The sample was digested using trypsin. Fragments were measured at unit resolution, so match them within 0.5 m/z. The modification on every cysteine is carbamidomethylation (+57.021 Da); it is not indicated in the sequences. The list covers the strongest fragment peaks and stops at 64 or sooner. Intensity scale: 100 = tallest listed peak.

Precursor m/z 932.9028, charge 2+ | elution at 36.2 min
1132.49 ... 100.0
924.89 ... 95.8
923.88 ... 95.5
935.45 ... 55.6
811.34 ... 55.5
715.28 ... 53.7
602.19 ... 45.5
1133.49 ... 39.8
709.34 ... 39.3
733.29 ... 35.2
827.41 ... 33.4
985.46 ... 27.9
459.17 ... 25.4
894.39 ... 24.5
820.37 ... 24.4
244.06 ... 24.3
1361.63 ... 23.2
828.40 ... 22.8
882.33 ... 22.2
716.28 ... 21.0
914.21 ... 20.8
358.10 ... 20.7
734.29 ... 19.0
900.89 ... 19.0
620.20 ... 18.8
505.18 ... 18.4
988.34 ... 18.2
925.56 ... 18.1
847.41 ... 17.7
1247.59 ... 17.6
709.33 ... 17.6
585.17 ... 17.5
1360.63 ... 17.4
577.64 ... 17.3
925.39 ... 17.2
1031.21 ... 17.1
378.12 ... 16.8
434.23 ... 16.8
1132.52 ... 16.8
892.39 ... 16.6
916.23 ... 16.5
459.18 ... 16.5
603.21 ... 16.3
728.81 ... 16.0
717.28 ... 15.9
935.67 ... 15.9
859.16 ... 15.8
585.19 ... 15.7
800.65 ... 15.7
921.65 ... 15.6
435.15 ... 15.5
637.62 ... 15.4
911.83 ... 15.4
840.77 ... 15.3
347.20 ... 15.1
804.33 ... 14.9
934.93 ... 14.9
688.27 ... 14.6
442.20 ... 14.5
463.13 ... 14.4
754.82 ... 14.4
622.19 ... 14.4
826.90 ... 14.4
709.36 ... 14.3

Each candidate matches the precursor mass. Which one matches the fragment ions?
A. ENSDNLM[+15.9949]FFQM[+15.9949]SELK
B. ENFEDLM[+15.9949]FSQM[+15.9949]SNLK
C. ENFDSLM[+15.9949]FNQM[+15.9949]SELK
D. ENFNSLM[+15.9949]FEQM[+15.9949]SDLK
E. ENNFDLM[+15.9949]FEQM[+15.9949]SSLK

Candidate E.

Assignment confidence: 99%
Identified fragments:
mz,ion
1132.49,y9
924.89,precursor-NH3++
923.88,precursor-H2O++
811.34,y13++
715.28,b6-H2O
602.19,b5-H2O
709.34,y6
733.29,b6
985.46,y8
820.37,y7-H2O
244.06,b2
358.10,b3
734.29,b6 isotope
620.20,b5
505.18,b4
1360.63,y11
434.23,y4
347.20,y3